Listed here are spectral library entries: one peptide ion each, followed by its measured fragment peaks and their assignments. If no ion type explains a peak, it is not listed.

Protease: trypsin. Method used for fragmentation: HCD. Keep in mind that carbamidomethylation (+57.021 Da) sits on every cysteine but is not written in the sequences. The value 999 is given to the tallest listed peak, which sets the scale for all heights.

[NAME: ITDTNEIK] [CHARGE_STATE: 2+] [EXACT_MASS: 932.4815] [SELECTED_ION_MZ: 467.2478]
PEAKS
147.113 = 251 = y1;
187.144 = 414 = a2;
189.087 = 20 = int(TD-CO);
197.129 = 20 = b2-H2O;
199.072 = 28 = int(TD-H2O);
215.139 = 131 = b2;
216.098 = 38 = int(TN);
217.082 = 29 = int(TD);
244.093 = 127 = int(NE);
260.198 = 185 = y2;
313.116 = 31 = int(DTN-H2O);
331.124 = 37 = int(DTN);
345.142 = 97 = int(TNE);
357.178 = 37 = int(NEI);
371.231 = 53 = y3-H2O;
432.171 = 78 = int(TDTN);
460.169 = 229 = int(DTNE);
503.285 = 49 = y4;
604.329 = 297 = y5;
674.301 = 55 = b6;
719.357 = 528 = y6;
802.398 = 104 = y7-H2O;
820.405 = 999 = y7
END
Chance of being right: 99%